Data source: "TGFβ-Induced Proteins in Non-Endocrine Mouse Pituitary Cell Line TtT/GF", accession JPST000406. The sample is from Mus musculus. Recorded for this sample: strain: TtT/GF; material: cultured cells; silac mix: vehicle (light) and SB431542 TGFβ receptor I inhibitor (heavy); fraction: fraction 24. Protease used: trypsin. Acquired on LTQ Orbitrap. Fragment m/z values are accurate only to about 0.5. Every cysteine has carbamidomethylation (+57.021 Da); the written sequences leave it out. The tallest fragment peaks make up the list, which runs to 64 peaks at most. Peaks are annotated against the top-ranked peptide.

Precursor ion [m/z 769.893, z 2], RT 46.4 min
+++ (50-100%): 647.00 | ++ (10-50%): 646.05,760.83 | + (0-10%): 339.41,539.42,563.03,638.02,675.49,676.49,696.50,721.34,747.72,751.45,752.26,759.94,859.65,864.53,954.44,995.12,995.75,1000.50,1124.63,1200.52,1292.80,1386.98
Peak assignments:
* 539.42 = y_5
* 676.49 = y_6
* 864.53 = y_8
* 995.75 = y_9
* 1292.80 = y_12
* 647.00 = y_12^2
* 1000.50 = b_9
* 638.02 = y_12-H2O^2
* 760.83 = precursor-H2O^2
Candidates:
1) FVPAEMGMHTVSVK(+6.02), very strong
Modifications: a heavy SILAC label on K14
Formula: C62[13C]6H109N17O19S2
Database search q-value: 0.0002
Taxon: Mus musculus
Measured neutral mass: 1537.771 Da
Order taken from the database: F1-V2, P3-E5, G7-M8, T10-K14